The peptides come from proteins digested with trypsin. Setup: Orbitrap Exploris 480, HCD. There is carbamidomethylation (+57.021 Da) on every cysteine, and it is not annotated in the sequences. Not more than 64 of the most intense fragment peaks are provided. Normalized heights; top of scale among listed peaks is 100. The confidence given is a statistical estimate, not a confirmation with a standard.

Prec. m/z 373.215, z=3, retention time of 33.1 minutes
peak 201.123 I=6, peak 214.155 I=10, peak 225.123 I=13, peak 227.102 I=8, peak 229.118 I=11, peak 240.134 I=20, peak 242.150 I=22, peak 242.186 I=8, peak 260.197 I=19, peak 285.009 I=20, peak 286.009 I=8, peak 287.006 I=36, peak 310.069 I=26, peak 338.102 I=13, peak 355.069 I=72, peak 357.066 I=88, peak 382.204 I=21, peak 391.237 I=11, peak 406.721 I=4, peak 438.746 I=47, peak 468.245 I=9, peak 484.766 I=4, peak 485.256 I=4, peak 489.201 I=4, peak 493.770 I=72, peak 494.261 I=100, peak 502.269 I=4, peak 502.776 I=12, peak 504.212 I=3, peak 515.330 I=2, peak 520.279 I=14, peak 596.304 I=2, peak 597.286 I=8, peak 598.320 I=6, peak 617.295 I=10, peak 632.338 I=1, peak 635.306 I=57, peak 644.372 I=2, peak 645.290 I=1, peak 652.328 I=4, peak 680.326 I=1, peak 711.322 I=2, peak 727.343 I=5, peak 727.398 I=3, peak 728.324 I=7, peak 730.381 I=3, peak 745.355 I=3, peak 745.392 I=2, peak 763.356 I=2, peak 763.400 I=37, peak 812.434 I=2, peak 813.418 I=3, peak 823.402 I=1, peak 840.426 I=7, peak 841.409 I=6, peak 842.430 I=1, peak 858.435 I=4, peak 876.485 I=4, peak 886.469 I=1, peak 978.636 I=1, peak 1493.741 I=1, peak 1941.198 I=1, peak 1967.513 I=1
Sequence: LQLKDEMLK
Certainty: 0.99
Competing matches: none in contention
PTMs: none
Formula: C49H88N12O15S
Theoretical neutral mass: 1116.6213 Da
Share of listed intensity explained: 56%
Neutral mass: 1116.623 Da
Residues the ladder does not order: L8-K9
Explained peaks: 260.197 is y2 | 391.237 is y3 | 520.279 is y4 | 635.306 is y5 | 763.400 is y6 | 382.204 is y6²⁺ | 876.485 is y7 | 438.746 is y7²⁺ | 502.776 is y8²⁺ | 242.150 is b2 | 727.398 is b6 | 858.435 is b7 | 242.186 is y2-H2O | 502.269 is y4-H2O | 617.295 is y5-H2O | 745.392 is y6-H2O | 493.770 is y8-H2O²⁺ | 494.261 is y8-NH3²⁺ | 225.123 is b2-NH3 | 840.426 is b7-H2O | 841.409 is b7-NH3 | 214.155 is a2 | 489.201 is int DEML | 504.212 is int KDEM